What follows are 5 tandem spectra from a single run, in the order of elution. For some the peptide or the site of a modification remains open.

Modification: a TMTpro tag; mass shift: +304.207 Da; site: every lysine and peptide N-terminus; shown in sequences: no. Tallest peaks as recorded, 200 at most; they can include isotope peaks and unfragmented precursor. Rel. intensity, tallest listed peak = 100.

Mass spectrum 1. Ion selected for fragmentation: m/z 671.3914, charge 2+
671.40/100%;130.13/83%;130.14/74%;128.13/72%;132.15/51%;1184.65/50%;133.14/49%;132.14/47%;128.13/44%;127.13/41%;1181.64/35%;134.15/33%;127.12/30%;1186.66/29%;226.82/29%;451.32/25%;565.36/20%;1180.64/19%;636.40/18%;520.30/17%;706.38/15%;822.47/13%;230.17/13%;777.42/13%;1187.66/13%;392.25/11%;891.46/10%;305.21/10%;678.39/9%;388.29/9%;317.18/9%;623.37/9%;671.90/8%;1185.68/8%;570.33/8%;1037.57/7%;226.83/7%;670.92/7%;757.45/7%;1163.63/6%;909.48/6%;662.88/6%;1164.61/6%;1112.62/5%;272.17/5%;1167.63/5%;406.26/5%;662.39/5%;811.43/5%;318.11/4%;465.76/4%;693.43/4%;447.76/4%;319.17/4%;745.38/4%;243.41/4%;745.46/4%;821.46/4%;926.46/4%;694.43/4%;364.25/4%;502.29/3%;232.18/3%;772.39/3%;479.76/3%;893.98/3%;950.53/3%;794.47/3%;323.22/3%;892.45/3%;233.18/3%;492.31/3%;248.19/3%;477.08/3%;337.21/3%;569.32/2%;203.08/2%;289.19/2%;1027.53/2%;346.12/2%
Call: unidentified
Measured neutral mass: 1340.768 Da

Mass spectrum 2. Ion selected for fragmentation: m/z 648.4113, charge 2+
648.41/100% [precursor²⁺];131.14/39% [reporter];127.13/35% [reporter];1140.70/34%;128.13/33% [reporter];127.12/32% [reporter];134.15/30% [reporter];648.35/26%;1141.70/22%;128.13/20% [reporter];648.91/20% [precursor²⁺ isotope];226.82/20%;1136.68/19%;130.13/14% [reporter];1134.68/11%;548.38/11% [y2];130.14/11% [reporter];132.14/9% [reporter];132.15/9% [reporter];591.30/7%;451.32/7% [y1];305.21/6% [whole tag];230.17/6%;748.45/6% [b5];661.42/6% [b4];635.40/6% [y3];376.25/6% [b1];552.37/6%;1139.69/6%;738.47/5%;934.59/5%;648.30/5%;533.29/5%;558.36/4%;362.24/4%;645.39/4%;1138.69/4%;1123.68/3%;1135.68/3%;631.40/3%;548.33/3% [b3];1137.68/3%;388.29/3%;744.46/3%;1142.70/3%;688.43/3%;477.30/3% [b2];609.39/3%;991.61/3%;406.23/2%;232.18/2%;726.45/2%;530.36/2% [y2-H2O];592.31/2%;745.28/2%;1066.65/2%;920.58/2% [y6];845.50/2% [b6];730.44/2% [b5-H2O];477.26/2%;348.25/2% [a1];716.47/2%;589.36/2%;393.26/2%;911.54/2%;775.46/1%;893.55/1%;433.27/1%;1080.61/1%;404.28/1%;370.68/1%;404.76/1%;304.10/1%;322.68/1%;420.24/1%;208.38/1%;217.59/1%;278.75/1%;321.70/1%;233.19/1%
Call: ATALSPK
Certainty: high, 85%
Formula: C46[13C]14H104N10[15N]4O16; Measured neutral mass: 1294.808 Da; Order not fixed by the main ion series: none

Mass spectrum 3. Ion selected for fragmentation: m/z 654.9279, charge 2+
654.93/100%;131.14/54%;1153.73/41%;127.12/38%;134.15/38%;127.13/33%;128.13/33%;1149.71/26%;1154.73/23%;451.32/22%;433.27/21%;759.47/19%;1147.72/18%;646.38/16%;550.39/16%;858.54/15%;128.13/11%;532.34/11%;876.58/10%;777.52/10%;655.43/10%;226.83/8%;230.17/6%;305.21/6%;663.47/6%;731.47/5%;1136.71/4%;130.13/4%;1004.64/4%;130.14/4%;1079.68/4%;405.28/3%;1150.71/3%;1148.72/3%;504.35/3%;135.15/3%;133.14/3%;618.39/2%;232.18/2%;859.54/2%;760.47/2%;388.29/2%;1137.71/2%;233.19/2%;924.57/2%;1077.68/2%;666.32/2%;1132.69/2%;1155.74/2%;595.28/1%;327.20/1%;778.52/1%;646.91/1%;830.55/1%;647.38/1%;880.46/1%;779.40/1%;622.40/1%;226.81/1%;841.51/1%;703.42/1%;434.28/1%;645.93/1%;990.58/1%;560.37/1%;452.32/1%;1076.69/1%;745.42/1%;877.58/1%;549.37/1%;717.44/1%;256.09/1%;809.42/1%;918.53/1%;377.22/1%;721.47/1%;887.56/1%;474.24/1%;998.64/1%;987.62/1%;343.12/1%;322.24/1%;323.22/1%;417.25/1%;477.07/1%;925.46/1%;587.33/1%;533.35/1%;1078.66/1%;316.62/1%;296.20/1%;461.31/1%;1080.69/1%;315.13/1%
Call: unidentified
Measured neutral mass: 1307.841 Da

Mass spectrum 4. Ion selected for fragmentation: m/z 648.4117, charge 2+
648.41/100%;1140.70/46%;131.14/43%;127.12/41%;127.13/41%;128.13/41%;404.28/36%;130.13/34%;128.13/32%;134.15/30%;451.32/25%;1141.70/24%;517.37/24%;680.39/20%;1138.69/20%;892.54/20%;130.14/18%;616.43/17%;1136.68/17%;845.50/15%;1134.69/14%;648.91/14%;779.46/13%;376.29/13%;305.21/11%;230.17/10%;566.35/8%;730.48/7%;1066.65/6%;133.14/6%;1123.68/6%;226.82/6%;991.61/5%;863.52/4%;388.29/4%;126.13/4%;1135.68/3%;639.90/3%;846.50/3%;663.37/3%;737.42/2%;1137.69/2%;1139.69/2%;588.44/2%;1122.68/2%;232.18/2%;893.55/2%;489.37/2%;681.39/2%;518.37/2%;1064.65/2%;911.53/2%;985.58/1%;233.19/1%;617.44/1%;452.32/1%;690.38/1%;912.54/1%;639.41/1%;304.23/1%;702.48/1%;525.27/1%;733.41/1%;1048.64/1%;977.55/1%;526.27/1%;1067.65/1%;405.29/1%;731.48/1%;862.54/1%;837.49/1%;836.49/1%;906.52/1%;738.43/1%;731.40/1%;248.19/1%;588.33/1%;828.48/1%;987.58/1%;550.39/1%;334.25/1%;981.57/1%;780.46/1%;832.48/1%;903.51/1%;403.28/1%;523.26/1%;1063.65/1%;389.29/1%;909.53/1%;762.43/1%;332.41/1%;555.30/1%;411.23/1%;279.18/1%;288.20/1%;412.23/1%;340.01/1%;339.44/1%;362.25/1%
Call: unknown
Measured neutral mass: 1294.809 Da

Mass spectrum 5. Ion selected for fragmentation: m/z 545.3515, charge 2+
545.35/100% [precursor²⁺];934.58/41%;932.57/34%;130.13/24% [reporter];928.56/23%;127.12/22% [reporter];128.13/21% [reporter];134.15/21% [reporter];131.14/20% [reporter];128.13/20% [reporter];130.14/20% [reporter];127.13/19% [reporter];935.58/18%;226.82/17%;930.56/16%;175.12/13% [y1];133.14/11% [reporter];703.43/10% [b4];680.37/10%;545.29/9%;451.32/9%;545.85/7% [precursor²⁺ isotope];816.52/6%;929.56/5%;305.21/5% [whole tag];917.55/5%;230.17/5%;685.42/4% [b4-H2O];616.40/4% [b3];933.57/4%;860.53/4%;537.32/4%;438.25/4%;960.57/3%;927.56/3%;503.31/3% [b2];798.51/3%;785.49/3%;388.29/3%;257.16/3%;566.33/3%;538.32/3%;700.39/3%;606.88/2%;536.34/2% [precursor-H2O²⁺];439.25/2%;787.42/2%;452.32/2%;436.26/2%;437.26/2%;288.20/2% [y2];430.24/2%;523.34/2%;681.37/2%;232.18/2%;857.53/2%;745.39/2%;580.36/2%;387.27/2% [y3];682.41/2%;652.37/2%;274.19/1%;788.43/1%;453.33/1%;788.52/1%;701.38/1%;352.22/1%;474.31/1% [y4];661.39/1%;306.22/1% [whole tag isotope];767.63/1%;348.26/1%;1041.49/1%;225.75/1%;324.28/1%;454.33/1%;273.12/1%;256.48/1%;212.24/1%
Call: TPLSVLR
Certainty: moderate, 65%
Measured neutral mass: 1088.688 Da

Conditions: Proteins were subjected to digestion with trypsin. Acquisition instrument: Orbitrap Fusion Lumos.